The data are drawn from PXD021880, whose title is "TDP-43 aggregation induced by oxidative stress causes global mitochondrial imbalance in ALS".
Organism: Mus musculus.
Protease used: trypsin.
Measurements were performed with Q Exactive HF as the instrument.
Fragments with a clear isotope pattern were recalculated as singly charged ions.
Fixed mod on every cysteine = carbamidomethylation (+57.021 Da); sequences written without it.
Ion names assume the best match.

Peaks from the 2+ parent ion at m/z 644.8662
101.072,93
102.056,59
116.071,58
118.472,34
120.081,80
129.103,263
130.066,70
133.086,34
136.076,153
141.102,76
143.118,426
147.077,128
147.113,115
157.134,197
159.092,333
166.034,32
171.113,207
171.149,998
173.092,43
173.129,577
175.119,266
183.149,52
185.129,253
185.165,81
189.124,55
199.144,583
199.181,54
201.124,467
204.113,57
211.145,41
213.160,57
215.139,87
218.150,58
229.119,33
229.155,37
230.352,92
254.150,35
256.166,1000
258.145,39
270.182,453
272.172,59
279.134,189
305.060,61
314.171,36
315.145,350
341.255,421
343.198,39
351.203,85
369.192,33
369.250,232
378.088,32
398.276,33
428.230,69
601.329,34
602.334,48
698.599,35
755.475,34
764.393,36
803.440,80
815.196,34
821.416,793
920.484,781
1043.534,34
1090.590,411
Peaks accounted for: 102.056 is Imm-E; 136.076 is Imm-Y; 143.118 is int(GI-28); 171.113 is int(GI); 171.149 is a2; 175.119 is y1; 185.165 is int(IV-28); 199.144 is b2; 201.124 is int(VE-28); 213.160 is int(IV); 229.119 is int(VE); 256.166 is b3; 270.182 is int(VGI); 272.172 is y2; 341.255 is a4; 369.250 is b4; 601.329 is y5; 764.393 is y6; 821.416 is y7; 920.484 is y8; 1090.590 is y10
First choice: VVGIVGYVETPR
Estimated confidence: almost certain
Modifications: none | Matched intensity: 64% | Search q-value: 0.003 | Source protein: Large ribosomal subunit protein uL3 (Rpl3, P27659) | Position in protein: 86-97 | Taxon: Mus musculus | Precursor neutral mass: 1287.718 Da | Specificity: one end was not made by the enzyme | Residues the ladder does not order: V8-T10